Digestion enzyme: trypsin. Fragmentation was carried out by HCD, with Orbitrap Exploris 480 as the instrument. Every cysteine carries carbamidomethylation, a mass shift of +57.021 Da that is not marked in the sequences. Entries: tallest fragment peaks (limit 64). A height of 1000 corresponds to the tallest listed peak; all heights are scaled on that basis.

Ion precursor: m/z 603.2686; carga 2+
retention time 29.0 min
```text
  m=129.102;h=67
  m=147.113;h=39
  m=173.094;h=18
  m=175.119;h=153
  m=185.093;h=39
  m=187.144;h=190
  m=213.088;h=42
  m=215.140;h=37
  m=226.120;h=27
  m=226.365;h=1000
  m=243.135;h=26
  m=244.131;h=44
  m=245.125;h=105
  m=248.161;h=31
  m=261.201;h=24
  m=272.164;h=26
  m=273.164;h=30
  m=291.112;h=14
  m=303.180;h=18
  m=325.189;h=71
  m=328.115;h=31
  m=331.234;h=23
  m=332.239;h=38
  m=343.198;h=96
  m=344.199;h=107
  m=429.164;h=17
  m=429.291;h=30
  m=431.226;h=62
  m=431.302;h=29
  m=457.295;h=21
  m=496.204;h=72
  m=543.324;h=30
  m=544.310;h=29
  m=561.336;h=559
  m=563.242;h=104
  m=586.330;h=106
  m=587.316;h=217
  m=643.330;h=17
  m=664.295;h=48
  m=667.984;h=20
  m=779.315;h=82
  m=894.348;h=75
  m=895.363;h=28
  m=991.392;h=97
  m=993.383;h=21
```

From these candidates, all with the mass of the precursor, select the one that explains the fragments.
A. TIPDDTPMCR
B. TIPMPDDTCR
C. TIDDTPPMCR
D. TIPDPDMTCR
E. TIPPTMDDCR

TIPDDTPMCR, option A.

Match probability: 99%
Fragment ions: 175.12 y(1), 187.14 a(2), 215.14 b(2), 328.12 internal PDD, 429.16 internal PDDT, 496.20 y(8)^2+, 563.24 y(4), 664.30 y(5), 779.32 y(6), 894.35 y(7), 991.39 y(8)